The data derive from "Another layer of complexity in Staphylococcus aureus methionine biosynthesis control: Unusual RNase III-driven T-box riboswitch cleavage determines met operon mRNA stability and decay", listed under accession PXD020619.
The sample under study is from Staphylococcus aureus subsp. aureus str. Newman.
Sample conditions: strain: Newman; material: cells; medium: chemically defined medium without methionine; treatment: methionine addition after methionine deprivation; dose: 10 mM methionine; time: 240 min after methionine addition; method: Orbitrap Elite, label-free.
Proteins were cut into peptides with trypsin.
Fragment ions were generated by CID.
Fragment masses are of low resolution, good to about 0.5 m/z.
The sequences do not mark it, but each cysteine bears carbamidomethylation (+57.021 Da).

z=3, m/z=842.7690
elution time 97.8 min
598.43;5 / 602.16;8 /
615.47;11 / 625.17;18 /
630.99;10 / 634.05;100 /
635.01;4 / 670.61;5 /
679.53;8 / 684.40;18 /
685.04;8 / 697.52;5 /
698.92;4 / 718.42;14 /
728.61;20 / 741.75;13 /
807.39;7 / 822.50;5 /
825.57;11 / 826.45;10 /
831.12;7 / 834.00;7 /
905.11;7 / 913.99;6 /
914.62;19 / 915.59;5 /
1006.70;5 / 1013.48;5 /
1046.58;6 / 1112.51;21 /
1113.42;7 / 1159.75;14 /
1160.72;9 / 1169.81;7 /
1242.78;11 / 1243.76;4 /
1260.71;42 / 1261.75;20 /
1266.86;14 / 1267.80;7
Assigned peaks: y12-18^2+ 625.17 | b10^2+ 630.99 | y12^2+ 634.05 | b11-18^2+ 670.61 | b11^2+ 679.53 | y13^2+ 684.40 | y6 718.42 | b16^2+ 905.11 | y8 914.62 | y10 1112.51 | y10 isotope 1113.42 | b9 1159.75 | b9 isotope 1160.72 | y11 1169.81 | b10-18 1242.78 | b10 1260.71 | b10 isotope 1261.75 | y12 1266.86 | y12 isotope 1267.80
Leading candidate: MYYHQPLLLTPGPTPVPDAIM(+15.99)R
Probability correct: 90%
Modifications: oxidation on M21; Precursor mass error: +1.6 ppm; Cleavages seen: 6 of 21; Protein match: Aminotransferase, class V (NWMN_1616, A0A0H3K8Z8); Position in protein: 1-22; Organism: Staphylococcus aureus; Measured neutral mass: 2525.285 Da; Stretches of unproven order: M1-L9, P13-T14, P15-V16, P17-R22